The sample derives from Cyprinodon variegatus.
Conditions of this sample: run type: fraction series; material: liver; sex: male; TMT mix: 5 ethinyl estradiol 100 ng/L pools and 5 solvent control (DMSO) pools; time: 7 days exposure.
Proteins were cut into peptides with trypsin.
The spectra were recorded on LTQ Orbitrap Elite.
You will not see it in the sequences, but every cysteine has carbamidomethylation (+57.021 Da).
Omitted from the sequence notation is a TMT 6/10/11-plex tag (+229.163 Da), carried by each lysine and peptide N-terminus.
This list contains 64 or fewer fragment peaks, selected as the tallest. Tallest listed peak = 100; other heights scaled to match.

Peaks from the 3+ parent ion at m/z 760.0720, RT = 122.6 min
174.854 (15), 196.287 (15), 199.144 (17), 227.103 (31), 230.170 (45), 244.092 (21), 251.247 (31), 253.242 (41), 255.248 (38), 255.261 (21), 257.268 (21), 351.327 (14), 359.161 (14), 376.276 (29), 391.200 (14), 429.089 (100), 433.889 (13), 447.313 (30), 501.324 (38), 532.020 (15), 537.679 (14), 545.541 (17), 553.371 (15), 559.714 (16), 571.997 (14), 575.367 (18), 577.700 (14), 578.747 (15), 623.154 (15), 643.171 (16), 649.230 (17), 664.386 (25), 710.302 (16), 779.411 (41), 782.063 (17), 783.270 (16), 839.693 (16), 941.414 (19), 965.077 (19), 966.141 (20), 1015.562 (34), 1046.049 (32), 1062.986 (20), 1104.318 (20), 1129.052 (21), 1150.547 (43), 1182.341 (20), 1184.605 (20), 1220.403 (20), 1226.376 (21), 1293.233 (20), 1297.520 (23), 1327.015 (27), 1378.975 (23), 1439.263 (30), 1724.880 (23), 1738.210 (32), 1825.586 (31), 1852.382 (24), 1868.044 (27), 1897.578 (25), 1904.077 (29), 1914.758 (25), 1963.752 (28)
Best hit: ISAYDQGADLPEVDQAK [99%]
Calculated mass: 2277.1894 Da | Precursor mass error: +2.1 ppm | Share of listed intensity explained: 20% | Backbone bonds with an ion: 8 of 16 | Taxon: Cyprinodon variegatus | Precursor neutral mass: 2277.194 Da
Explained peaks: 376.276 y1; 447.313 y2; 575.367 y3; 1015.562 y7; 501.324 b3; 664.386 b4; 779.411 b5; 1150.547 b9; 230.170 cleaved tag